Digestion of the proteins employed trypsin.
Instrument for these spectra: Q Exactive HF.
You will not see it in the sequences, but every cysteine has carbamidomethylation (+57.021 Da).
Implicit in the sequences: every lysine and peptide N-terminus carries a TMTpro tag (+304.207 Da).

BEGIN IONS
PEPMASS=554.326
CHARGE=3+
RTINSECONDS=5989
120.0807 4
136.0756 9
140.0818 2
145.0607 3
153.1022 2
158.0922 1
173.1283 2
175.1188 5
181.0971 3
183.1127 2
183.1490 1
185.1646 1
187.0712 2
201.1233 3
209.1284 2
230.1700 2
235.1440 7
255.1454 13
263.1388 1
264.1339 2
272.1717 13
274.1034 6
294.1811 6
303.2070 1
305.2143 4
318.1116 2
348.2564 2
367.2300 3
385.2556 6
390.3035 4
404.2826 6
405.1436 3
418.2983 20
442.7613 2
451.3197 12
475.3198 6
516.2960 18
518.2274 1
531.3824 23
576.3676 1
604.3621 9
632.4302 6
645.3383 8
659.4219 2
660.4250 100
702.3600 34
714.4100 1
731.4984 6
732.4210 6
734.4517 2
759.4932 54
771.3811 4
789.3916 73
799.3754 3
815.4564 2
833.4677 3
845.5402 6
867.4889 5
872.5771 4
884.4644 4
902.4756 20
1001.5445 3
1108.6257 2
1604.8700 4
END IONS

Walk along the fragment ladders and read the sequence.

Given a precursor m/z of 554.326 and a charge of 3+, the neutral mass equals 1659.956 Da.

Reading from the C-terminal end, the y series starts at water plus a proton (19.018):
y1 175.1188: +156.1010 = R
y2 272.1717: +97.0529 = P
y3 385.2556: +113.0839 = L/I
y4 516.2960: +131.0404 = M
y5 645.3383: +129.0423 = E
y6 702.3600: +57.0217 = G
y7 789.3916: +87.0316 = S
y8 902.4756: +113.0840 = L/I
y9 1001.5445: +99.0689 = V
MH+ exceeds the last y ion by 659.42, corresponding to a gap of unknown composition

b ions: N-terminus first, starting mass one proton (1.007):
b1 418.2983: +417.2910 = L/I with the terminal +304.21
b2 531.3824: +113.0841 = L/I
b3 660.4250: +129.0426 = E
b4 759.4932: +99.0682 = V
b5 872.5771: +113.0839 = L/I

LLEVLSGEMLPR, calculated mass 1659.955 Da, is the peptide that was matched. The ladders do not distinguish L from I.

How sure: near certain, 99%
Fragment annotation: 145.0607 [int(SG)], 158.0922 [y1-NH3+], 173.1283 [int(LS-CO)], 175.1188 [y1+], 183.1127 [int(LS-H2O)], 187.0712 [int(GE)], 201.1233 [int(LS)], 255.1454 [y2-NH3+], 272.1717 [y2+], 274.1034 [int(SGE)], 305.2143 [intact tag], 318.1116 [int(GEM)], 385.2556 [y3+], 390.3035 [a1+], 405.1436 [int(SGEM)], 418.2983 [b1+], 516.2960 [y4+], 531.3824 [b2+], 632.4302 [a3+], 645.3383 [y5+], 660.4250 [b3+], 702.3600 [y6+], 731.4984 [a4+], 759.4932 [b4+], 771.3811 [y7-H2O+], 789.3916 [y7+], 872.5771 [b5+], 884.4644 [y8-H2O+], 902.4756 [y8+], 1001.5445 [y9+]